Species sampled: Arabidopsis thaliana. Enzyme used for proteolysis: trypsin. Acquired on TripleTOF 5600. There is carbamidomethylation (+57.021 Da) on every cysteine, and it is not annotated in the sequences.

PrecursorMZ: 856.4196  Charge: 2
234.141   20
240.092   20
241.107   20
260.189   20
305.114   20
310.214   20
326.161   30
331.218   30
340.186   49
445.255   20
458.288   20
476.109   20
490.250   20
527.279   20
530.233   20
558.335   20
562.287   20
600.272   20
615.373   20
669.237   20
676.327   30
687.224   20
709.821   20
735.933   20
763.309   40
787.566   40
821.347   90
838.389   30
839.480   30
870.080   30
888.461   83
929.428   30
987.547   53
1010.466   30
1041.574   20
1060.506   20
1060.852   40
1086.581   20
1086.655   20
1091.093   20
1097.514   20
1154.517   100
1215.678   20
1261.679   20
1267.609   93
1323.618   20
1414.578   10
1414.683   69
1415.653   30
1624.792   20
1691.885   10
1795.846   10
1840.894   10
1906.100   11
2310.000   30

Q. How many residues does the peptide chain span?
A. 15 amino acid residues.

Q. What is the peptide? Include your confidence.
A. SPIFLGSYDDVEEIK
Confidence: very strong

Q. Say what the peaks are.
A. b5 (558.335), y8 (1010.466), y9 (1097.514), y10 (1154.517), y11 (1267.609), b12 (1323.618), y12 (1414.683), y14 (1624.792)

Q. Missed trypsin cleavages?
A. None.

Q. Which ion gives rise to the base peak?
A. Peak at m/z 1154.517, assigned y10: the last 10 residues (GSYDDVEEIK), charge 1+.

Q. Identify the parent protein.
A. Fructose-1,6-bisphosphatase, cytosolic (CYFBP, Q9MA79), residues 317 to 331 (shared; other genes: 1).

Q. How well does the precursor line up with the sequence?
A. The calculated m/z is 856.4249, so the error is -6.2 ppm.